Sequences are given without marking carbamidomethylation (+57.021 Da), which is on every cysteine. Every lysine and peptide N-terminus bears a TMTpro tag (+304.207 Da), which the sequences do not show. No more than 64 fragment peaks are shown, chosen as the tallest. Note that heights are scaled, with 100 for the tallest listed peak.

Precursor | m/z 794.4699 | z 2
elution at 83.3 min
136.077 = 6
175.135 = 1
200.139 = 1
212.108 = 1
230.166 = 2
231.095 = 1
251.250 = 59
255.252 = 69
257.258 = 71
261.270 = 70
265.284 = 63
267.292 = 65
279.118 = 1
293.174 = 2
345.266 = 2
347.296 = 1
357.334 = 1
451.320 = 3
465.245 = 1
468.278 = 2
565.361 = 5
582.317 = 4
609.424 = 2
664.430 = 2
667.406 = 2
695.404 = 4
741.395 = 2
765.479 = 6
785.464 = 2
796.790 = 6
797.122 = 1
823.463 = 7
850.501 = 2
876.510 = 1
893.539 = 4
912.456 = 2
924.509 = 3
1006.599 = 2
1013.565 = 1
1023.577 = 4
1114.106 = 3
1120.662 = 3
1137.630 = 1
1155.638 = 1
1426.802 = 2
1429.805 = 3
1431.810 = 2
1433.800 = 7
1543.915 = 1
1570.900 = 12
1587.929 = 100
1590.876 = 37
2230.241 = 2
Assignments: y(1) +K 451.320, y(2) +N 565.361, y(3) +V 664.430, y(4) +T 765.479, y(5) +Q 893.539, y(7) +NL 1120.662, b(1) +Y 468.278, b(2) +N 582.317, b(3) +L 695.404, b(4) +Q 823.463, b(5) +T 924.509, b(6) +V 1023.577, b(7) +N 1137.630, y(5)-17 876.510, a(3) 667.406, p-18^2 785.464, p 1587.929, imm Y 136.077
Top hit: YNLQTVNK
ID confidence: good
Runners-up: n/a
Chemical formula: C59[13C]14H120N14[15N]4O20 | Monoisotopic mass: 1586.9277 Da | Error: -1.6 ppm | Backbone bonds with an ion: 7 of 7 | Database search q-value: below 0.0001 | Protein's organism: Cricetulus griseus

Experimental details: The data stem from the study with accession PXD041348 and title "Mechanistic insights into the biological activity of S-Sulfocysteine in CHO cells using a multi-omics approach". Organism of origin: Cricetulus griseus. Conditions of this sample: run type: fraction series; strain: CHO-K1 GS; material: cells; extract: tryptic peptides, high pH reversed-phase fraction; fraction: fraction 3. Digest: trypsin. The data come from timsTOF Pro.